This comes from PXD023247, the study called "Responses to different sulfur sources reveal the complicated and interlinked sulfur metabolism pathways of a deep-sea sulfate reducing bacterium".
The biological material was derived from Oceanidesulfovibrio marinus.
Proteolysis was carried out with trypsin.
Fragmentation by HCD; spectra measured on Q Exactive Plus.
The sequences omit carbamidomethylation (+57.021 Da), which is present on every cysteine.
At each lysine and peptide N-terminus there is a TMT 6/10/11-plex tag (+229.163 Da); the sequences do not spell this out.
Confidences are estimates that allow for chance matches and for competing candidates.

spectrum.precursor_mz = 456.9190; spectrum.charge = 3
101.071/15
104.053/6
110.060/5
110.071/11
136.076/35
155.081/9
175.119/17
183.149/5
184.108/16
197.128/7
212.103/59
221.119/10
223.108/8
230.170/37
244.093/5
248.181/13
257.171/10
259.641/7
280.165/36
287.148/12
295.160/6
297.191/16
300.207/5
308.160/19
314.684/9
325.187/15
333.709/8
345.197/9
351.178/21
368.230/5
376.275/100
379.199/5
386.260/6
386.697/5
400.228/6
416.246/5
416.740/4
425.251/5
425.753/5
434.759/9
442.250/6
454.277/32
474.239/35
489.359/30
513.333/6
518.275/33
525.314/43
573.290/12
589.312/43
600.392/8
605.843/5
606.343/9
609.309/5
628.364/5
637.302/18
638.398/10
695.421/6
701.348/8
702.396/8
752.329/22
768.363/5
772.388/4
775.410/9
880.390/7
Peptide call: DEYDQLK
Probability correct: 99%
Monoisotopic mass: 1367.7338 Da
Precursor mass error: +1.0 ppm
Matched intensity: 34%
Residues the ladder does not order: none
Peak identities:
376.275: y1
489.359: y2
345.197: b1
474.239: b2
637.302: b3
752.329: b4
880.390: b5
600.392: y3-NH3
609.309: a3
101.071: imm. Q
136.076: imm. Y
230.170: tag ion